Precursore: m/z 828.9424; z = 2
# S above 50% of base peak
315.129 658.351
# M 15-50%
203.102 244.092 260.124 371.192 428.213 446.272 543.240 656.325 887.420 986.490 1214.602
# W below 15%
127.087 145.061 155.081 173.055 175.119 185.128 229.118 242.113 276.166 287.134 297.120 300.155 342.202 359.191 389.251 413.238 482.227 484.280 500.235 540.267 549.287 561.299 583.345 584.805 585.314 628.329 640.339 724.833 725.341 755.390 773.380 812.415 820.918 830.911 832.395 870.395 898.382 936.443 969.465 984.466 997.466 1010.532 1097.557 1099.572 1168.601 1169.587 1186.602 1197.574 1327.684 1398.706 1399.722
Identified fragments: [(203.10, "y2"), (260.12, "y3"), (359.19, "y4"), (185.13, "b2"), (242.11, "y3-H2O")]
Best match: LATELGQNTVSAIVGPS
Certainty: 0.65
Precursor neutral mass: 1655.870 Da

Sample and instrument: Organism(s): Synechocystis sp. PCC 6803 substr. GT-S. Sample conditions: treatment: BS3 chemical cross-linking. The digesting enzyme was trypsin. Which instrument? Q Exactive HF.